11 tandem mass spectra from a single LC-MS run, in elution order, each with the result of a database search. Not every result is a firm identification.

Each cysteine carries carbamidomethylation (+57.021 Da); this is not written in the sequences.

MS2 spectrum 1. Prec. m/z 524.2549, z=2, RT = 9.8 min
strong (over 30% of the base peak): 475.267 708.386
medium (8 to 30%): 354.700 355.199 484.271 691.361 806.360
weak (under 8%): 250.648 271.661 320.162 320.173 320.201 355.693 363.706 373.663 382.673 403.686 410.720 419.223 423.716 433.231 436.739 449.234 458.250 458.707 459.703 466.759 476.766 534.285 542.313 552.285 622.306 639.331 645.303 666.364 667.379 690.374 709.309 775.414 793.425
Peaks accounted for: 542.313 y4 | 271.661 y4++ | 709.309 y5 +S(+79.97) | 806.360 y6 +P | 403.686 y6++ | 708.386 y6-H3PO4 | 354.700 y6-H3PO4++ | 458.707 y7-H2O++ | 775.414 b7-H3PO4 | 475.267 precursor-H3PO4++
Ranking:
1) LQPS(+79.97)PNRR	confident, 98%
Error: -6.7 ppm
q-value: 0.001

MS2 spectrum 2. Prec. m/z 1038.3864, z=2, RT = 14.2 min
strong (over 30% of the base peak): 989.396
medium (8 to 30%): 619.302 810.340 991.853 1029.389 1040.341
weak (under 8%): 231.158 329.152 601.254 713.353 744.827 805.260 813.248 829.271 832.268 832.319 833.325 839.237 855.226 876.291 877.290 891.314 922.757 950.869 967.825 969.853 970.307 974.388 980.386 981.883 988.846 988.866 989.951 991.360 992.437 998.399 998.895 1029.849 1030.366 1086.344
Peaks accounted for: 619.302 y5 | 329.152 b3 +RGD | 970.307 b8 | 974.388 y8-NH3 | 989.396 precursor-H3PO4++ | 1029.389 precursor-H2O++
Ranking:
1) RGDSES(+79.97)EEDEQDSEEVR	unlikely, 30%
2) RGDS(+79.97)ESEEDEQDSEEVR	unlikely, 30%
Positional isomers that this scan does not fully resolve.

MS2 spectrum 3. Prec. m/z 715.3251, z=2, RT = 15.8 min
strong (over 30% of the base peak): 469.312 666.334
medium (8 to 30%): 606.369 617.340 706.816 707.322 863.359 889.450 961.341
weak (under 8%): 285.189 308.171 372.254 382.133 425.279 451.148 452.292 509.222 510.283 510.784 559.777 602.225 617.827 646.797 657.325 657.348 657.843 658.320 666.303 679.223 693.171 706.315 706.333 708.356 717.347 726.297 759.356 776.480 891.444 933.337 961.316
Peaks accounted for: 372.254 y3 +PKK | 469.312 y4 +P | 606.369 y5 +H | 776.480 y7 +GL | 961.341 b9 | 452.292 y4-NH3 | 510.283 y10-H3PO4++ | 382.133 b4-H3PO4 | 726.297 b8-H3PO4 | 863.359 b9-H3PO4 | 933.337 a9 | 666.334 precursor-H3PO4++ | 706.315 precursor-H2O++ | 706.816 precursor-NH3++ | 308.171 internal GLH | 707.322 precursor-NH3++ isotope
Ranking:
1) (-17.03)-QSNS(+79.97)SSGLHPPKK	likely, 65%
2) (-17.03)-QSNSSS(+79.97)GLHPPKK	unlikely, 15%
3) (-17.03)-QSNSS(+79.97)SGLHPPKK	unlikely, 10%
Positional isomers that this scan does not fully resolve.

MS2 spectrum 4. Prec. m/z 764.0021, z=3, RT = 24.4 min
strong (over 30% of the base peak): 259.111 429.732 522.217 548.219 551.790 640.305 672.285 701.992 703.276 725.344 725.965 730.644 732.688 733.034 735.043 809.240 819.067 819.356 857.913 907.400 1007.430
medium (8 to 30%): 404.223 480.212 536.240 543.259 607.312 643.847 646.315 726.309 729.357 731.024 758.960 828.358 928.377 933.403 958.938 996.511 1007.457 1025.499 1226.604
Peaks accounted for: 543.259 y9++ | 640.305 y11++ +PP | 828.358 y14++ +ECS | 1007.430 y18++ | 536.240 b5 | 819.356 y14-H2O++
Ranking:
1) YISDGVECSPPAS(+79.97)PARPNHR	likely, 80%
2) YISDGVECS(+79.97)PPASPARPNHR	unlikely, 10%
Positional isomers that this scan does not fully resolve.

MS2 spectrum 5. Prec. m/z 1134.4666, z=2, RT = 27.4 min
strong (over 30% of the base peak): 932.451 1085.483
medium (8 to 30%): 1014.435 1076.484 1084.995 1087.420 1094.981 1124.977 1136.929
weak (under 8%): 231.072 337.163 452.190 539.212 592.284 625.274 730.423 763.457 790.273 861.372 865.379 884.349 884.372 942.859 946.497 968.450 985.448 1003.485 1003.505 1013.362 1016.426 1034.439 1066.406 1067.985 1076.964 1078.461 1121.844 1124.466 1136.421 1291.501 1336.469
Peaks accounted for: 592.284 y5 | 932.451 y9 | 1003.505 y10 +A | 1336.469 b15 | 1014.435 y22-H3PO4++ | 1066.406 b13-H3PO4 | 1085.483 precursor-H3PO4++
Ranking:
1) AAGAGGSGSES(+79.97)DHTAPSGVGSSWR	unlikely, 30%
2) AAGAGGSGS(+79.97)ESDHTAPSGVGSSWR	unlikely, 10%
3) AAGAGGSGSESDHT(+79.97)APSGVGSSWR	unlikely, 10%
4) AAGAGGS(+79.97)GSESDHTAPSGVGSSWR	unlikely, 5%
Positional isomers that this scan does not fully resolve.

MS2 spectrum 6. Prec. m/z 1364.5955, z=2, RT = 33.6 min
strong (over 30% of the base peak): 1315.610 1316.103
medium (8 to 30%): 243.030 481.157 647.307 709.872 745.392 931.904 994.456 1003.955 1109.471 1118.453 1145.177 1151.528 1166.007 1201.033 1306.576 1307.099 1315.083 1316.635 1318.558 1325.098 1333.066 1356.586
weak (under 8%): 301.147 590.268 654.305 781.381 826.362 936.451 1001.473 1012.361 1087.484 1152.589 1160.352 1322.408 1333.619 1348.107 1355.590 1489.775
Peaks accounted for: 647.307 y7 | 1001.473 y11 | 1087.484 y21++ | 1151.528 y23-H3PO4++ | 936.451 b10-H3PO4 | 1315.610 precursor-H3PO4++ | 1355.590 precursor-H2O++ | 1316.103 precursor-H3PO4++ isotope
Ranking:
1) GAAEPEAQLS(+79.97)NHLAEEGPAEGSGEAAR	possible, 60%

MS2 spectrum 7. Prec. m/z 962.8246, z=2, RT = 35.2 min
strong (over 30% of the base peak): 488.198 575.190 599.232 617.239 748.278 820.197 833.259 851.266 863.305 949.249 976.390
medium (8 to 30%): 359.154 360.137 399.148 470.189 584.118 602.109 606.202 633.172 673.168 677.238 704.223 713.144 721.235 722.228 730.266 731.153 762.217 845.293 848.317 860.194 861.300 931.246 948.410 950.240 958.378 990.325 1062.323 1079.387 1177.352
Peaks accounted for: 673.168 y6 | 820.197 y7 +M(+15.99) | 949.249 y8 +E | 1062.323 y9 +I | 1177.352 y10 +D | 359.154 b4 | 488.198 b5 +E | 617.239 b6 +E | 748.278 b7 +M | 863.305 b8 +D | 976.390 b9 +I | 575.190 y6-H3PO4 | 722.228 y7-H3PO4 | 851.266 y8-H3PO4 | 931.246 y8-H2O | 1079.387 y10-H3PO4 | 470.189 b5-H2O | 599.232 b6-H2O | 730.266 b7-H2O | 845.293 b8-H2O | 958.378 b9-H2O | 360.137 internal TEE
Ranking:
1) AADTEEMDIEM(+15.99)DS(+79.97)GDEA	confident, 99%
Error: +3.7 ppm
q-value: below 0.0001

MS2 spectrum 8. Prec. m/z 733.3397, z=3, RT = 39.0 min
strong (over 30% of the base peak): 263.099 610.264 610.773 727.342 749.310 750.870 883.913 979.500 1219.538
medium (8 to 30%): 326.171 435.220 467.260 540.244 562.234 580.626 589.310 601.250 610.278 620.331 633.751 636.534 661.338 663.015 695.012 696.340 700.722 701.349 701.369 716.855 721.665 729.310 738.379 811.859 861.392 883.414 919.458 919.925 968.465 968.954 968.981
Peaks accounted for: 749.310 y7 | 1219.538 y12 | 610.278 y12++ | 883.414 y17++ | 968.465 y19++ +VA | 263.099 b2 +DF | 979.500 b9 | 589.310 b11++ +PT | 661.338 b13++ +GS | 467.260 y5-H3PO4 | 326.171 y7-H3PO4++ | 716.855 b14-NH3++ | 727.342 precursor-H2O+++
Ranking:
1) DFVAPHLAQPTGSQSPPPGS(+79.97)K	possible, 55%
2) DFVAPHLAQPTGSQS(+79.97)PPPGSK	unlikely, 35%
Positional isomers that this scan does not fully resolve.

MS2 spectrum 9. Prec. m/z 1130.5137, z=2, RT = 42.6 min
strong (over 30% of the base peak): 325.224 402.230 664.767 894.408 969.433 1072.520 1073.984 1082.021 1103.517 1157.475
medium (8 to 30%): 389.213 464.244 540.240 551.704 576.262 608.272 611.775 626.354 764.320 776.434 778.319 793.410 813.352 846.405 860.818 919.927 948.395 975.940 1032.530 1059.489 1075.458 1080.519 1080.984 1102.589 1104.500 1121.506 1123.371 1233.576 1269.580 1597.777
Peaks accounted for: 402.230 y4 | 776.434 y7 +NLF | 1102.589 y10 +PTQ | 1269.580 y11 +S(+79.97) | 626.354 b6 | 969.433 b17-H2O++ | 1121.506 precursor-H2O++
Ranking:
1) TAEPVKS(+79.97)PTS(+79.97)PTQNLFPASK	likely, 75%
2) TAEPVKS(+79.97)PT(+79.97)SPTQNLFPASK	unlikely, 5%
Positional isomers that this scan does not fully resolve.

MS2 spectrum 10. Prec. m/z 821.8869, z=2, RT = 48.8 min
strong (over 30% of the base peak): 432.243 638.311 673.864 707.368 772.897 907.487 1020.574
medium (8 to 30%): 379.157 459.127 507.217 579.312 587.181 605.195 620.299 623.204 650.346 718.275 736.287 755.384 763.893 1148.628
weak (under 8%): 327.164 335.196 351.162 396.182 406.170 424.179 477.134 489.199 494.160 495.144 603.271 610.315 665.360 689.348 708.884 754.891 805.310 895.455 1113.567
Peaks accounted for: 335.196 y3 +STK | 432.243 y4 +P | 579.312 y5 +F | 650.346 y6 +A | 707.368 y7 +G | 907.487 y9 +SI | 1020.574 y10 +I | 1148.628 y11 +Q | 673.864 y13++ +PT | 495.144 b4 | 623.204 b5 +Q | 736.287 b6 +I | 689.348 y7-H2O | 665.360 y13-NH3++ | 477.134 b4-H2O | 605.195 b5-H2O | 638.311 b6-H3PO4 | 718.275 b6-H2O | 805.310 b7-H2O | 895.455 b9-H3PO4 | 1113.567 b11-H3PO4 | 772.897 precursor-H3PO4++ | 327.164 internal PTQ | 494.160 internal S(+79.97)PTQ
Ranking:
1) ES(+79.97)PTQISIGAFPSTK	confident, 99%
Error: -3.6 ppm

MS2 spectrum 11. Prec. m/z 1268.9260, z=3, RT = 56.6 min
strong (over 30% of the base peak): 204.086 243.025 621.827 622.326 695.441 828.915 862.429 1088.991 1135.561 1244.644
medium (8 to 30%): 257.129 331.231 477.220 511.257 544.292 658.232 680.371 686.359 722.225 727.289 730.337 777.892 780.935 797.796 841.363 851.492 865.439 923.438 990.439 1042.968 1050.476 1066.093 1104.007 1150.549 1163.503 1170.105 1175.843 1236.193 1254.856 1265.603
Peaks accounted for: 331.231 y3 +ALK | 695.441 y7 | 862.429 y8 +S(+79.97) | 621.827 y12++ | 990.439 b9 | 851.492 y9-H3PO4 | 622.326 y12++ isotope
Ranking:
1) EGALT(+79.97)PPPFPSSFELAQENGPGMQPPVSS(+79.97)PPLGALK	possible, 50%

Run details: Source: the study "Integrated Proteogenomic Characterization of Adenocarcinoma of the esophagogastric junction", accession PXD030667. Sample species: Homo sapiens. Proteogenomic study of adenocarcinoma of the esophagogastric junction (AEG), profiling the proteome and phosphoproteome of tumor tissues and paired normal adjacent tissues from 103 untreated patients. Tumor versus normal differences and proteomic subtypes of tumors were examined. Digestion: trypsin. Instrument: autoflex.